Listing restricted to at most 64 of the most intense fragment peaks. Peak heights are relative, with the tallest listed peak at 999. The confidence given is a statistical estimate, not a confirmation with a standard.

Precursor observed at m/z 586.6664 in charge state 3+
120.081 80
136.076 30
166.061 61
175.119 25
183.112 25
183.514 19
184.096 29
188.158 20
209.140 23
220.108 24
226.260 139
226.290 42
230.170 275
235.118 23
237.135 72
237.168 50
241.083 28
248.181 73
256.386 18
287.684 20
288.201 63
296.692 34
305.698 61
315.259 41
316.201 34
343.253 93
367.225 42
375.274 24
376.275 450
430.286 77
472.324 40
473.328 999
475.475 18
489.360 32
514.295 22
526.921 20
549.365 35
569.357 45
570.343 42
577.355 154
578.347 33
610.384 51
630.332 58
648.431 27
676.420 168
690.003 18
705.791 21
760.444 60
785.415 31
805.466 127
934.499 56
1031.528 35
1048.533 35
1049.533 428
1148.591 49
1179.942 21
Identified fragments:
120.081 → Imm-F
209.140 → internal VH-CO
230.170 → intact tag
235.118 → internal HP
237.135 → internal VH
237.168 → y2++
305.698 → y3++
315.259 → a1+
343.253 → b1+
376.275 → y1+
430.286 → b2+
473.328 → y2+
549.365 → a3+
577.355 → b3+
610.384 → y3+
648.431 → a4+
676.420 → b4+
805.466 → b5+
934.499 → b6+
1031.528 → b7-H2O+
1049.533 → b7+
1148.591 → b8+
Top candidate: [TMT6plex]-ISFVEEDVHPK[TMT6plex]
Probability correct: 99%
Molecular formula: C75[13C]8H130N16[15N]2O23
Calculated mass: 1756.9765 Da
Precursor error: +0.5 ppm
Matched intensity: 73%
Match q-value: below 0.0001
Species: Homo sapiens
Neutral mass: 1756.977 Da
Residues the ladder does not order: none

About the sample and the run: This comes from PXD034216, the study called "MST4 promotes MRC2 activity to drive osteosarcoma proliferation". Source organism: Homo sapiens. Conditions of this sample: strain: SaOS-2; material: osteosarcoma cells; tmt mix: MST4 overexpression and empty vector control, three replicates each. Proteolysis: trypsin. Data were collected with HCD fragmentation on Orbitrap Fusion.